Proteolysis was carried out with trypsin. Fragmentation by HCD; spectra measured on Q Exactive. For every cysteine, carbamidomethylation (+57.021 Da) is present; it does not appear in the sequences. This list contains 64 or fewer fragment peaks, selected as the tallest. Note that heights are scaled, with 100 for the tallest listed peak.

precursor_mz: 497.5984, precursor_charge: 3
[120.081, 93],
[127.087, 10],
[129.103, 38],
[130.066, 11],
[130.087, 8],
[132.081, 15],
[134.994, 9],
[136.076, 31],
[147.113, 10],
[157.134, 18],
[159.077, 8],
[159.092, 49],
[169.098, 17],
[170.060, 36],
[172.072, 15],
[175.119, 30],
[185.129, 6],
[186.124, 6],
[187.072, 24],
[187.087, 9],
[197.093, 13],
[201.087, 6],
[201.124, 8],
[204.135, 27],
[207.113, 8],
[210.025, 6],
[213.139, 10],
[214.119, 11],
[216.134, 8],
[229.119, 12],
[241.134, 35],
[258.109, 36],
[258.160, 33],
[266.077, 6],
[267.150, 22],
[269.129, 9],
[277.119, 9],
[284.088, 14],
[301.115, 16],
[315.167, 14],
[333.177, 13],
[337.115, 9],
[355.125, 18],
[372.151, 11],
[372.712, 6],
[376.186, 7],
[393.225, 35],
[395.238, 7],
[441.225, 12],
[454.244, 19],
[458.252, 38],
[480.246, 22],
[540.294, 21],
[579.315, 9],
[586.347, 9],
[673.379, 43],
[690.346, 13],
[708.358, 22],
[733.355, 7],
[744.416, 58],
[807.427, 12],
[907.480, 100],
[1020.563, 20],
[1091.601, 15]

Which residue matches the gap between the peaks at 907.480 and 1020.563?
The match is leucine or isoleucine (L/I): gap 113.083, residue mass 113.084.

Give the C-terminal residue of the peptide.
Arginine, i.e. R.

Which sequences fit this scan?
VNGEAIYASKPWR, probability 0.99

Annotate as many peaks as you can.
ion	m/z
Y immonium	136.076
W immonium	159.092
y1	175.119
a2	186.124
b2-17	197.093
b2	214.119
internal-GEA	258.109
internal-NGE	301.115
internal-NGEA	372.151
y6^2	372.712
y3-17	441.225
y7^2	454.244
y3	458.252
y4	586.347
y5	673.379
y6	744.416
y7	907.480
y8	1020.563
y9	1091.601

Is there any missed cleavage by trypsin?
Count: 0.